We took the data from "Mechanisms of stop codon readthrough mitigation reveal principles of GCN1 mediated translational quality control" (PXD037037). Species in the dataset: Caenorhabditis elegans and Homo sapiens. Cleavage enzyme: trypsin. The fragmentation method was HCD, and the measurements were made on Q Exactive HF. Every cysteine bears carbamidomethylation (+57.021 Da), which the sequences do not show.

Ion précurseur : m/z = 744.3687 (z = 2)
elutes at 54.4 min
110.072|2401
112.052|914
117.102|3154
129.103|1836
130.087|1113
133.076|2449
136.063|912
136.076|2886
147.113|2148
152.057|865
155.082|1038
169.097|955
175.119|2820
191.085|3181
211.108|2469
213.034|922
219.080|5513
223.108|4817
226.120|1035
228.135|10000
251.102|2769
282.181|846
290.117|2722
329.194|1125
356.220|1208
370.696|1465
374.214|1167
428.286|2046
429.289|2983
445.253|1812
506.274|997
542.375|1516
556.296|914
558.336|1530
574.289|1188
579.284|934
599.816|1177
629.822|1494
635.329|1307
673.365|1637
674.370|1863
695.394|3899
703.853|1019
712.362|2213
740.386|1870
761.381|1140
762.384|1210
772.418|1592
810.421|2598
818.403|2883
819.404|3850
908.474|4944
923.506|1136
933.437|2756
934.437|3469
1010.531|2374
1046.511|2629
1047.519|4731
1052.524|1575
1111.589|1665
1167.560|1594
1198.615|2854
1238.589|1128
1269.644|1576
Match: M(+15.99)AASTSIDHLAGAAR
Confidence: near certain
Mods: oxidation on M1 | Theoretical neutral mass: 1486.7198 Da | Mass error: +2.0 ppm | Cleavages seen: 11 of 14 | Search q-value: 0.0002 | Organism: Caenorhabditis elegans | Measured neutral mass: 1486.723 Da | Stretches of unproven order: M1-A2, G12-A14
Fragment annotation: [(175.12, "y1"), (374.21, "y4"), (445.25, "y5"), (558.34, "y6"), (695.39, "y7"), (810.42, "y8"), (923.51, "y9"), (1010.53, "y10"), (1111.59, "y11"), (556.30, "y11^2"), (1198.62, "y12"), (599.82, "y12^2"), (1269.64, "y13"), (635.33, "y13^2"), (219.08, "b2"), (290.12, "b3"), (155.08, "b2-CH4SO"), (226.12, "b3-CH4SO"), (191.09, "a2"), (110.07, "H immonium")]
Looks chimeric with: SYADGSPAPHSFPR (2+), giving b2 251.10, y4 506.27, y6 740.39, y8 908.47, y10 1052.52, y11 1167.56, y12 1238.59